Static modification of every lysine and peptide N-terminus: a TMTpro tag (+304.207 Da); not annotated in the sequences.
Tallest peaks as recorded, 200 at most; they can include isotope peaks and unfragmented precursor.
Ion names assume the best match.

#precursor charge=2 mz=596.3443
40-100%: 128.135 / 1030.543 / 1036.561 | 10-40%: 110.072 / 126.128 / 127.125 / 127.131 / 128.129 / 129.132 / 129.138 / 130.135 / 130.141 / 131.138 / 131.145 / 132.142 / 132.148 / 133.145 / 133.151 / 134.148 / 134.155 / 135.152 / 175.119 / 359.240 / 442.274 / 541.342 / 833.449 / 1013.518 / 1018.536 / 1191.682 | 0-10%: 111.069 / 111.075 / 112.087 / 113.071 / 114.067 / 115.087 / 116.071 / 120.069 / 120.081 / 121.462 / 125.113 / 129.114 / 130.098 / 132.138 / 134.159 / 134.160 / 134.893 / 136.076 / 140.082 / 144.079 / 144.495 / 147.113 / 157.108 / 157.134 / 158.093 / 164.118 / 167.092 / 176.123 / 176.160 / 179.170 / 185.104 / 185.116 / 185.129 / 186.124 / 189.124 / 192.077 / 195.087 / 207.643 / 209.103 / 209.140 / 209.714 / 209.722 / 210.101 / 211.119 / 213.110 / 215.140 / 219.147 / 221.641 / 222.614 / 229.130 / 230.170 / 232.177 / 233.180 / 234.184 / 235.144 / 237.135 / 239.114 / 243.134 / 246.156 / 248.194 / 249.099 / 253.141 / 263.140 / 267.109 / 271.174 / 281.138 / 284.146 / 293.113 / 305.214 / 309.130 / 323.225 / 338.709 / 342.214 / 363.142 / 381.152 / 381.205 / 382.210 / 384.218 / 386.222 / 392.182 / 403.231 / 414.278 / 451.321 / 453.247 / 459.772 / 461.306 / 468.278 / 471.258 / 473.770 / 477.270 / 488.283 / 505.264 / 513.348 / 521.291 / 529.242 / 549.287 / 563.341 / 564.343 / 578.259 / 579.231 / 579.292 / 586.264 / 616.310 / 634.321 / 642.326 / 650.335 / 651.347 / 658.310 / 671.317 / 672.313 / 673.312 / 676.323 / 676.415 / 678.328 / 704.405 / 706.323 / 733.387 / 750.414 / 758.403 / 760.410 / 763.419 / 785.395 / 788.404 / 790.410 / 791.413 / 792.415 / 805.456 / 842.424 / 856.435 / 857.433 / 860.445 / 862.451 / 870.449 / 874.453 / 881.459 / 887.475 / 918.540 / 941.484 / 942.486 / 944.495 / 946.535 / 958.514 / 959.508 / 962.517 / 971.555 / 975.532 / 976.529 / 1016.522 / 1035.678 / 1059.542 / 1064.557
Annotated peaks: 175.119: y1+, 246.156: y2+, 359.240: y3+, 488.283: y4+, 651.347: y5+, 750.414: y6+, 442.274: b1+, 541.342: b2+, 704.405: b3+, 833.449: b4+, 946.535: b5+, 473.770: b5++, 157.108: y1-H2O+, 158.093: y1-NH3+, 229.130: y2-NH3+, 342.214: y3-NH3+, 471.258: y4-NH3+, 634.321: y5-NH3+, 733.387: y6-NH3+, 414.278: a1+, 513.348: a2+, 676.415: a3+, 805.456: a4+, 918.540: a5+, 1191.682: p+, 392.182: VYE internal, 505.264: VYEI internal, 110.072: immonium H, 112.087: immonium R-NH3, 129.114: immonium R, 136.076: immonium Y, 305.214: cleaved tag, 126.128: tag reporter, 127.125: tag reporter, 127.131: tag reporter, 128.129: tag reporter, 128.135: tag reporter, 129.132: tag reporter, 129.138: tag reporter, 130.135: tag reporter, 130.141: tag reporter, 131.138: tag reporter, 131.145: tag reporter, 132.138: tag reporter, 132.142: tag reporter, 132.148: tag reporter, 133.145: tag reporter, 133.151: tag reporter, 134.148: tag reporter, 134.155: tag reporter, 134.159: tag reporter, 134.160: tag reporter, 135.152: tag reporter, 111.075: immonium H M+1, 176.123: y1+ M+1
Interpretation: HVYEIAR 99%
Mods: only the fixed ones
Molecular formula: C48[13C]7H87N13[15N]2O14
Calculated mass: 1190.6732 Da
Error: +0.7 ppm
Backbone bonds with an ion: 6 of 6
Taxon: Homo sapiens
Observed mass: 1190.674 Da
Residues whose order the peaks leave open: none

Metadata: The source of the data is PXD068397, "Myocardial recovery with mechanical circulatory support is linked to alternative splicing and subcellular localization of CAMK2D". The sample under study is from Homo sapiens. The peptides come from proteins digested with trypsin. Spectra were acquired on Q Exactive HF-X. Note that fragments of known charge are reported as if singly charged.